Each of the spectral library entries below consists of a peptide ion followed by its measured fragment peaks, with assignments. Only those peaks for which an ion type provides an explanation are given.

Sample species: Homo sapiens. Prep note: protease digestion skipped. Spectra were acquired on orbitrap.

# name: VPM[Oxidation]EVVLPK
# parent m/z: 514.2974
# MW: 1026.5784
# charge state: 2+
"m/z (Th)","Abund","Ion"
"72.0808","102","imm V"
"84.0814","30","imm K-NH3"
"86.0973","129","imm L/I"
"129.1026","45","y1-H2O"
"147.1135","27","y1"
"169.1342","46","a2"
"197.1299","32","b2"
"226.1557","54","y2-H2O"
"244.1659","250","y2"
"245.0964","36","int(PM[Oxidation])"
"357.2497","32","y3"
"374.1375","39","int(PM[Oxidation]E)"
"445.2148","13","a4"
"456.3196","12","y4"
"473.2072","64","b4"
"475.2220","14","int(M[Oxidation]EVV)"
"508.2792","16","b5-CH4SO"
"544.2836","14","a5"
"555.3856","22","y5"
"572.2753","95","b5"
"671.3466","27","b6"
"684.4313","57","y6"
"767.4642","78","y7-CH4SO"
"831.4655","77","y7"
"864.5204","293","y8-CH4SO"
"911.5020","10","y8-NH3"
"928.5190","999","y8"
Conf.: near certain

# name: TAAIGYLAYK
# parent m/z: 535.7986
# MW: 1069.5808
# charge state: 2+
"m/z (Th)","Abund","Ion"
"74.0602","559","a1"
"86.0974","999","imm L/I"
"129.1028","339","y1-H2O"
"145.0976","716","a2"
"173.0926","791","b2"
"244.1298","501","b3"
"310.1759","168","y2"
"381.2125","160","y3"
"714.3859","703","y6"
"827.4620","300","y7"
"898.5109","461","y8"
Conf.: near certain

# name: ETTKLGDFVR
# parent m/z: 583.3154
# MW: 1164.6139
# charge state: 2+
"m/z (Th)","Abund","Ion"
"84.0455","65","imm E-H2O"
"84.0817","150","imm K-NH3"
"86.0970","195","imm L/I"
"102.0556","60","a1"
"120.0812","71","imm F"
"175.1195","241","y1"
"203.1020","70","a2"
"212.1393","71","int(TK-H2O)"
"213.0868","128","b2-H2O"
"230.1504","231","int(TK)"
"231.0975","20","b2"
"274.1863","17","y2"
"314.1353","53","b3-H2O"
"421.2564","282","y3"
"459.7595","20","y8-NH3++"
"518.7947","50","y9++"
"536.2782","36","y4"
"555.3133","141","b5-H2O"
"573.3254","32","b5"
"593.3058","761","y5"
"706.3890","999","y6"
"727.3586","18","b7-H2O"
"834.4825","431","y7"
"935.5237","319","y8"
"1165.6296","645","parent"
Conf.: near certain

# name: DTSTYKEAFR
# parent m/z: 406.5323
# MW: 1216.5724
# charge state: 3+
"m/z (Th)","Abund","Ion"
"88.0400","241","a1"
"102.0556","69","imm E"
"120.0813","372","imm F"
"136.0757","362","imm Y"
"175.1196","380","y1"
"189.0875","602","a2"
"199.0714","163","b2-H2O"
"217.0807","104","b2"
"292.1667","83","int(YK)"
"322.1877","114","y2"
"393.2248","408","y3"
"492.2537","102","y8-H2O++"
"504.2540","78","y4-H2O"
"522.2682","852","y4"
"650.3622","873","y5"
"813.4286","999","y6"
"914.4672","305","y7"
"1001.5057","867","y8"
Conf.: near certain